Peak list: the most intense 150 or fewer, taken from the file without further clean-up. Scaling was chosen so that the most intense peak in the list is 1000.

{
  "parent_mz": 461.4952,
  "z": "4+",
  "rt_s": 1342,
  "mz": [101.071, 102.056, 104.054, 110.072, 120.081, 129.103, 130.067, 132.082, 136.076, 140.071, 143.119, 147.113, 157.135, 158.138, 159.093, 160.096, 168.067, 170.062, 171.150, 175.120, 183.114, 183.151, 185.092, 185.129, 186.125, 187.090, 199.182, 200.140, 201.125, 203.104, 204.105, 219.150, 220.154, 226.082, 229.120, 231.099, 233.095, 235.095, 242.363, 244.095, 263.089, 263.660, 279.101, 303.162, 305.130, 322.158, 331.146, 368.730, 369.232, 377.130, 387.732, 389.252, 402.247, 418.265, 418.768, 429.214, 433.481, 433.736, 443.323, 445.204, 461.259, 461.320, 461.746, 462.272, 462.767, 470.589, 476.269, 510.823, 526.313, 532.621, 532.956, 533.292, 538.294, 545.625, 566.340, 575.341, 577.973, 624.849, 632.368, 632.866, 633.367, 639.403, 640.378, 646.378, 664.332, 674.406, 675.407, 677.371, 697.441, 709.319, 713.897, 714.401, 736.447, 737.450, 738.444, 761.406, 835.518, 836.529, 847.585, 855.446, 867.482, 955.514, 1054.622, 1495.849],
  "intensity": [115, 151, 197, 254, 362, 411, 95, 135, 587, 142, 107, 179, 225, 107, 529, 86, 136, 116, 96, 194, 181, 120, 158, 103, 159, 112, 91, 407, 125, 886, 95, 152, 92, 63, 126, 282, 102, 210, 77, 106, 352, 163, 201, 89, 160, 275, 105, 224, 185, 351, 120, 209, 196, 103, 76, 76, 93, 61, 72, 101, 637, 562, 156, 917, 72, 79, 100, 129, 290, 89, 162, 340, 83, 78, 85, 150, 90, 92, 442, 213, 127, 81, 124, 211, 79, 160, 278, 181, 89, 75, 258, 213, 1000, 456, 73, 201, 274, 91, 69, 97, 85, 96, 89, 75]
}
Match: TEWYNEGKVPLHTLR
Confidence in the match: very high
Formula: C84H127N23O24; Error: +5.0 ppm; Bonds covered: 11 of 14; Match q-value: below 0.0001; Measured neutral mass: 1841.952 Da; Order not shown by the fragments: T1-E2, G7-K8, T13-L14
Peak annotations: 175.120 -> y1, 389.252 -> y3, 526.313 -> y4, 263.660 -> y4++, 639.403 -> y5, 736.447 -> y6, 368.730 -> y6++, 835.518 -> y7, 418.265 -> y7++, 510.823 -> y9++, 575.341 -> y10++, 632.368 -> y11++, 713.897 -> y12++, 476.269 -> y12+++, 538.294 -> y13+++, 231.099 -> b2, 186.125 -> y3-H2O++, 566.340 -> y10-H2O++, 203.104 -> a2, 429.214 -> internal NEGK, 102.056 -> immonium E, 110.072 -> immonium H, 136.076 -> immonium Y, 159.093 -> immonium W, 160.096 -> immonium W isotope, 369.232 -> y6++ isotope, 418.768 -> y7++ isotope, 632.866 -> y11++ isotope, 633.367 -> y11++ 2nd isotope, 714.401 -> y12++ isotope, 737.450 -> y6 isotope, 836.529 -> y7 isotope

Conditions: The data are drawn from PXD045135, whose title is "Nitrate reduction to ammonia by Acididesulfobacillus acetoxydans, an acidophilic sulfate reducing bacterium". Taxon: Acididesulfobacillus acetoxydans. The sample: strain: DSM 29876; material: cells; medium: anoxic basal medium with glycerol and yeast extract; time: mid-exponential phase; treatment: nitrate as electron acceptor (20 mM nitrate). enzyme=trypsin. The instrument in this experiment was Orbitrap Exploris 480; ions were fragmented by HCD.